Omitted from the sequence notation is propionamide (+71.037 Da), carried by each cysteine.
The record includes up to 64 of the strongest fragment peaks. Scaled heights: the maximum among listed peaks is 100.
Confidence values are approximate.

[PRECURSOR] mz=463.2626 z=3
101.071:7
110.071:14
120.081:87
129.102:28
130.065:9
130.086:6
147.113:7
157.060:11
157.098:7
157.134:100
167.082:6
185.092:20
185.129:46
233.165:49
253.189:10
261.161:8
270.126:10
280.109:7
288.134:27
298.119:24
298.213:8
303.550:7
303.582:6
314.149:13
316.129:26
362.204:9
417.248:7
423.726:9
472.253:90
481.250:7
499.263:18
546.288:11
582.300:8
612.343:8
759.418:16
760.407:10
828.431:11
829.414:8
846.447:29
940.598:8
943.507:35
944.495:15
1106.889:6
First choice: ALLFPSFIHSQK
Confidence: 99%
Modifications: none
Formula: C67H102N16O16
Precursor error: -0.0 ppm
Backbone bonds with an ion: 9 of 11
Source protein: Catalase (CAT, P00432)
Position in protein: 158-169
Specificity: one end was not made by the enzyme
Stretches of unproven order: A1-L2, S10-Q11
Assigned peaks: 101.07 immonium Q, 110.07 immonium H, 120.08 immonium F, 129.10 y1-18, 130.09 y1-17, 147.11 y1, 157.10 internal PS-28, 157.13 a2, 167.08 internal PS-18, 185.09 internal PS, 185.13 b2, 233.17 internal LF-28, 261.16 internal LF, 298.21 b3, 362.20 y3, 423.73 y7^2+, 472.25 y8^2+, 481.25 y4-18, 499.26 y4, 582.30 internal PSFIH, 612.34 y5, 759.42 y6, 828.43 y7-18, 829.41 y7-17, 846.45 y7, 943.51 y8

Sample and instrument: The biological source of the sample is Bos taurus. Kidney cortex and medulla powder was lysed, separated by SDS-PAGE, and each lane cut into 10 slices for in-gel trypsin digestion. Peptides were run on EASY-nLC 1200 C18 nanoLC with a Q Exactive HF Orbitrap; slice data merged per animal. Sample conditions: strain: German Holstein; material: kidney cortex and medulla; medium: total mixed ration, 15% crude protein. Digest: trypsin. MS/MS acquired on Q Exactive HF.